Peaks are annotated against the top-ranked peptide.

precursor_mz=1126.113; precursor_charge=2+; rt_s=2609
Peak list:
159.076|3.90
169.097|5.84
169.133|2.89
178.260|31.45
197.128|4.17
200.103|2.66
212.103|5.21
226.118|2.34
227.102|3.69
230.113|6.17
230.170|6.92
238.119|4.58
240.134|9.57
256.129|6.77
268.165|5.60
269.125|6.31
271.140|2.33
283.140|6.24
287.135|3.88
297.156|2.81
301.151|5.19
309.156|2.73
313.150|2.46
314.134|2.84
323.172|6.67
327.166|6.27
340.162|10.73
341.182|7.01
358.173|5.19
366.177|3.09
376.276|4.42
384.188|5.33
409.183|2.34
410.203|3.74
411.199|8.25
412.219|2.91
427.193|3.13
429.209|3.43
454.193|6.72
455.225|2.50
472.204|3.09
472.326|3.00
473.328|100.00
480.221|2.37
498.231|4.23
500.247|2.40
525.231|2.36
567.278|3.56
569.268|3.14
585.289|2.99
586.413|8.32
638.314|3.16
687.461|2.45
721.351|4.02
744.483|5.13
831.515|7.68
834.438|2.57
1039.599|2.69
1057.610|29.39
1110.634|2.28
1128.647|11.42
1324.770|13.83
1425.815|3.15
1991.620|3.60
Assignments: 376.276 [y1 +K[TMT6plex]]; 473.328 [y2 +P]; 586.413 [y3 +I]; 687.461 [y4 +T]; 744.483 [y5 +G]; 831.515 [y6 +S]; 1057.610 [y8 +PE]; 1128.647 [y9 +A]; 1324.770 [y11 +PV]; 1425.815 [y12 +T]; 230.113 [b3 +AAS]; 301.151 [b4 +A]; 429.209 [b6 +AG]; 500.247 [b7 +A]; 1039.599 [y8-H2O]; 1110.634 [y9-H2O]; 212.103 [b3-H2O]; 283.140 [b4-H2O]; 411.199 [b6-H2O]; 569.268 [b8-H2O]; 159.076 [internal AS]; 169.097 [internal PA]; 169.133 [internal PV-CO]; 197.128 [internal PV]; 200.103 [internal AAG]; 227.102 [internal PE]; 238.119 [internal ASP-H2O]; 240.134 [internal PAA]; 256.129 [internal ASP]; 268.165 [internal PVA]; 271.140 [internal AAGA]; 287.135 [internal SAAG]; 313.150 [internal GASP]; 314.134 [internal PES]; 327.166 [internal ASPA]; 341.182 [internal PAAT]; 472.204 [internal PESGT]; 585.289 [internal PESGTI]; 230.170 [cleaved tag]
First choice: AASAAGASPAATPVAPESGTIPK[TMT6plex] [0.90]; alternatively AASAGAASPAATPVAPESGTIPK[TMT6plex] [0.05]
The order of two neighbouring residues is in doubt.
Mods: a TMT 6/10/11-plex tag on K23
Intensity explained: 72%
Bonds covered: 14 of 22
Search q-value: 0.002
Observed mass: 2250.211 Da

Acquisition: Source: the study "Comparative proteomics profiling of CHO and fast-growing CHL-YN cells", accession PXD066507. This sample is of Cricetulus griseus origin. The proteins had been digested by trypsin. The instrument in this experiment was Orbitrap Fusion Lumos; ions were fragmented by HCD.